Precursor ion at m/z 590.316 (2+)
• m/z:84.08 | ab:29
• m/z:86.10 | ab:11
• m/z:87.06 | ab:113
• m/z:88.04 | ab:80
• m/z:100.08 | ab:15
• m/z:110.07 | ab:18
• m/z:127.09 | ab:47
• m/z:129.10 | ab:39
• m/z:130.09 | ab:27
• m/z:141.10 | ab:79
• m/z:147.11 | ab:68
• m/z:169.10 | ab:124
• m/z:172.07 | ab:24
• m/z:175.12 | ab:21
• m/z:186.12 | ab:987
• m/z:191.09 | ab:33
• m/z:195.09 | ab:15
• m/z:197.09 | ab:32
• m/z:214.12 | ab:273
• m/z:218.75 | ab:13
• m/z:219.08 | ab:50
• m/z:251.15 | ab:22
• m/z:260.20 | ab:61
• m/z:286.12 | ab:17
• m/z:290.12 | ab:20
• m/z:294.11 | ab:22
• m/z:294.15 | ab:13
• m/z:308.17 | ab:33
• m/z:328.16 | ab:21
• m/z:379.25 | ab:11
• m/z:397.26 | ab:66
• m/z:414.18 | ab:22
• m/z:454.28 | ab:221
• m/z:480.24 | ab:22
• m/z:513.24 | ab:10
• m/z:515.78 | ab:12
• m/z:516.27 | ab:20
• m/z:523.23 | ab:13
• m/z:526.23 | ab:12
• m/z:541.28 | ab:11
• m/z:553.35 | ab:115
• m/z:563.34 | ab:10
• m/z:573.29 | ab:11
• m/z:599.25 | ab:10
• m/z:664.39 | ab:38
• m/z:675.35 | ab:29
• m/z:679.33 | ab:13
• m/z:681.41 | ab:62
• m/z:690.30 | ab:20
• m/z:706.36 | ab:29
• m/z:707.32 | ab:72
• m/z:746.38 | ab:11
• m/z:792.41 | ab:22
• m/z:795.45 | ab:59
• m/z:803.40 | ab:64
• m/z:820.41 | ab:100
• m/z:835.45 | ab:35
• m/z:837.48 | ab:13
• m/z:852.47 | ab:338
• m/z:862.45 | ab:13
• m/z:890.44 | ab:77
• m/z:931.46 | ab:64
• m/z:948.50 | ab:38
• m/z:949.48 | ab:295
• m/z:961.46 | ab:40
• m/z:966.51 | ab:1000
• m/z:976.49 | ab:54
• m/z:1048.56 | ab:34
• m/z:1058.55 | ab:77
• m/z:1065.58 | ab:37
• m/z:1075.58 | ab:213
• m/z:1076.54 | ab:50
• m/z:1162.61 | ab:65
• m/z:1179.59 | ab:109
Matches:
  NVNGNQVGHLK (near certain, 99%)
Modifications: none | Species: Homo sapiens | Order not shown by the fragments: none
Marked peaks: 147.11 is y1+, 260.20 is y2+, 397.26 is y3+, 454.28 is y4+, 553.35 is y5+, 681.41 is y6+, 795.45 is y7+, 852.47 is y8+, 966.51 is y9+, 1065.58 is y10+, 214.12 is b2+, 328.16 is b3+, 129.10 is y1-H2O+, 130.09 is y1-NH3+, 379.25 is y3-H2O+, 835.45 is y8-NH3+, 949.48 is y9-NH3+, 1048.56 is y10-NH3+, 197.09 is b2-NH3+, 87.06 is a1+, 186.12 is a2+, 172.07 is int. NG, 195.09 is int. GH, 251.15 is int. HL, 286.12 is int. NGN, 308.17 is int. GHL, 414.18 is int. NGNQ, 84.08 is imm. K-NH3, 86.10 is imm. L/I, 110.07 is imm. H

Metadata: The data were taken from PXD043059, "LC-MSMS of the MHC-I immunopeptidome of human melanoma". The sample comes from Homo sapiens. Experimental condition: extract: MHC class I immunoprecipitated peptides. Peptides analyzed as is, no protease digest. The mass spectrometer was orbitrap.